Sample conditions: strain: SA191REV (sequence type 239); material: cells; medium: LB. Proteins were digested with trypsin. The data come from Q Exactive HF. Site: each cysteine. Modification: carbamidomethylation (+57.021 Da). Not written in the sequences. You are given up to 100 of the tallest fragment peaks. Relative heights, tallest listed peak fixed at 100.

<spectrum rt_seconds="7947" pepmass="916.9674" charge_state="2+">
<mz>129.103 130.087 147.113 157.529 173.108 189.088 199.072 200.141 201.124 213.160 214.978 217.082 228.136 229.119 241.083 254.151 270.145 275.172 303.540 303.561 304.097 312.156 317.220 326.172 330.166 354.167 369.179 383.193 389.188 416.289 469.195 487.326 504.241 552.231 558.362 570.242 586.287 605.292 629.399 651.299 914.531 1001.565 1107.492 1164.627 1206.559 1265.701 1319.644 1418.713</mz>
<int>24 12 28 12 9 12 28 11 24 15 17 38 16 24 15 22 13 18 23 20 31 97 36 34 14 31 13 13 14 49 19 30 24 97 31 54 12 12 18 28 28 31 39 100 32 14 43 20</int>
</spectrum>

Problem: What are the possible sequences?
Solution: (-17.03)-QEIDTVYSGDIAAAVGLK, 99%

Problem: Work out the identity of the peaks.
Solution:
y1-H2O: 129.10
y1-NH3: 130.09
y1: 147.11
int(DT-CO): 189.09
int(DT-H2O): 199.07
int(TV): 201.12
int(DT): 217.08
int(AVG): 228.14
int(ID): 229.12
b2: 241.08
int(IDT-H2O): 312.16
y3: 317.22
a3: 326.17
int(IDT): 330.17
b3: 354.17
y4: 416.29
b4: 469.20
y5: 487.33
b5-H2O: 552.23
y6: 558.36
b5: 570.24
y7: 629.40
b6-H2O: 651.30
y10: 914.53
y11: 1001.57
y12: 1164.63

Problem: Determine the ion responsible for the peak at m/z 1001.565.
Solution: m/z 1001.565 corresponds to y11, i.e. the last 11 residues (SGDIAAAVGLK), charge 1+.

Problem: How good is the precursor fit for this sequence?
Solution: m/z (calc) = 916.9675; error = -0.1 ppm.

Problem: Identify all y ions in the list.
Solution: y1, y3, y4, y5, y6, y7, y10, y11 and y12.

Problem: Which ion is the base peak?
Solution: The ion y12 gives the peak at m/z 1164.627; it corresponds to the last 12 residues (YSGDIAAAVGLK), charge 1+.